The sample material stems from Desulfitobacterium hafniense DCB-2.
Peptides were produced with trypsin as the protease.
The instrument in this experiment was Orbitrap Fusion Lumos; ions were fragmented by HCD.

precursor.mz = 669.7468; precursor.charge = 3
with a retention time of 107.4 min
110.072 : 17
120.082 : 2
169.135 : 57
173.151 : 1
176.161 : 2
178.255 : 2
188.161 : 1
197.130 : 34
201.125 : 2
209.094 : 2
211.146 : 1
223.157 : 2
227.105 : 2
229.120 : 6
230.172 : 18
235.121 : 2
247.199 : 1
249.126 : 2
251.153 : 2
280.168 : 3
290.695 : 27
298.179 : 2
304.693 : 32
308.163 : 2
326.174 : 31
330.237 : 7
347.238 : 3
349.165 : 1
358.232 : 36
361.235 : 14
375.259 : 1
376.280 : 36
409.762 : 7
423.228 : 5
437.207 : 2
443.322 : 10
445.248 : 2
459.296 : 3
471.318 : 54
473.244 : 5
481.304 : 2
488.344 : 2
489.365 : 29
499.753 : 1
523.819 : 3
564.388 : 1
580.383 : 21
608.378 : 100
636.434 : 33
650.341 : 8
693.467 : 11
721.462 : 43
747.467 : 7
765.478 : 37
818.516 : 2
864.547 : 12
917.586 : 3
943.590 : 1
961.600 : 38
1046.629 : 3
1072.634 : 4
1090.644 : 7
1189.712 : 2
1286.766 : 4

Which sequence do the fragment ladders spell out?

At charge 3+, a precursor m/z of 669.7468 gives a neutral mass of 2006.219 Da.

y series, read from the C-terminus, beginning at water plus a proton (19.018):
y1 376.280: +357.262 = K(+229.16)
y2 489.365: +113.085 = L/I
y3 636.434: +147.069 = F
y4 765.478: +129.044 = E
y5 864.547: +99.069 = V
y6 961.600: +97.053 = P
y7 1090.644: +129.044 = E
y8 1189.712: +99.068 = V
y9 1286.766: +97.054 = P
Last y ion to MH+: 720.46 = a stretch that the mass alone does not identify

Take a proton (1.007) as the start and read the b series from the N-terminus:
b1 358.232: +357.225 = Q with the terminal +229.16
b2 471.318: +113.086 = L/I
b3 608.378: +137.060 = H
b4 721.462: +113.084 = L/I
b5 818.516: +97.054 = P
b6 917.586: +99.070 = V
b7 1046.629: +129.043 = E

The peptide (+229.16)-QIHIPVEPVEFLK(+229.16) is the match, with a theoretical mass of 2006.197 Da. The mass differences alone cannot distinguish L from I.

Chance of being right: 0.99
Annotated peaks: 608.378 [b3] | 169.135 [int(PV-CO)] | 471.318 [b2] | 721.462 [b4] | 961.600 [y6] | 765.478 [y4] | 376.280 [y1] | 358.232 [b1] | 197.130 [int(PV)] | 636.434 [y3] | 304.693 [b3++] | 326.174 [int(PVE)] | 489.365 [y2] | 580.383 [a3] | 230.172 [whole tag] | 110.072 [imm. H] | 361.235 [b4++] | 864.547 [y5] | 693.467 [a4] | 443.322 [a2] | 409.762 [b5++] | 1090.644 [y7] | 330.237 [a1] | 747.467 [y4-H2O] | 229.120 [int(VE)] | 423.228 [int(PVEP)] | 473.244 [int(PVEF)] | 1072.634 [y7-H2O] | 1286.766 [y9] | 459.296 [b6++] | 1046.629 [b7] | 523.819 [b7++] | 917.586 [b6] | 481.304 [y6++] | 251.153 [int(IH)] | 1189.712 [y8] | 308.163 [int(PVE-H2O)] | 818.516 [b5] | 120.082 [imm. F] | 223.157 [int(IH-CO)] | 227.105 [int(EP)] | 201.125 [int(VE-CO)] | 209.094 [int(EP-H2O)] | 943.590 [y6-H2O] | 211.146 [int(IP)]